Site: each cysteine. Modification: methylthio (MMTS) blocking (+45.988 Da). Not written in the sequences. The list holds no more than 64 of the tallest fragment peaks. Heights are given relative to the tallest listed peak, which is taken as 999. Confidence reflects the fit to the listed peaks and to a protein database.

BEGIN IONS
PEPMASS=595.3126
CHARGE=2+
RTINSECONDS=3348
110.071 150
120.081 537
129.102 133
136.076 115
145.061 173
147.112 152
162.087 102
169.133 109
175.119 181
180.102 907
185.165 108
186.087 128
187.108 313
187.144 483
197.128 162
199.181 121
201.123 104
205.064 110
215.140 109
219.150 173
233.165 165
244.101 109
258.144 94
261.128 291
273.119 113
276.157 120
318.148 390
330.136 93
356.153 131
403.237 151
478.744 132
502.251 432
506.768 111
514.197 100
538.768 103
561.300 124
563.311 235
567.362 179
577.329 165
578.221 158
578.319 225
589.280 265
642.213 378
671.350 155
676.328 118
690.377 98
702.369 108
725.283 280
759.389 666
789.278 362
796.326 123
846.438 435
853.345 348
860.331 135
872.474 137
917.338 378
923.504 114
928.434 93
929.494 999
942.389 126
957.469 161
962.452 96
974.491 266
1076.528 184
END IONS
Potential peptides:
- IM[+15.9949]GLGLSPEEK 0.99
Intensity explained: 33%
Backbone bonds with an ion: 9 of 10
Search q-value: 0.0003
Protein's organism: Rattus norvegicus
Neutral mass: 1188.611 Da
Order not fixed by the main ion series: P8-E9
Ion assignments: 129.102 y1-18 | 147.112 y1 | 197.128 b2-64 | 258.144 y2-18 | 261.128 b2 | 276.157 y2 | 318.148 b3 | 502.251 y4 | 506.768 y10-64(2+) | 538.768 y10(2+) | 563.311 parent-64(2+) | 589.280 y5 | 702.369 y6 | 759.389 y7 | 872.474 y8 | 929.494 y9 | 1076.528 y10

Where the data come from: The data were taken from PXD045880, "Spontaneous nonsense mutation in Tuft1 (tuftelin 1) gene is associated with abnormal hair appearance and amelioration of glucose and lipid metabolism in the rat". Material from Rattus norvegicus was analysed. Liver powder solubilised in 1% SDS, reduced with TCEP, alkylated with MMTS, SP4 cleanup, Lys-C/trypsin digestion, C18 desalting; 50 cm C18 nanoLC, 120 min gradient, Orbitrap Exploris 480 DDA with FAIMS (-40/-60 V). Sample details: strain: BXH6 recombinant inbred; material: liver; genotype: Tuft1 nonsense mutant. Cleaved with trypsin. Peptides were fragmented with HCD and the spectra were recorded on Orbitrap Exploris 480.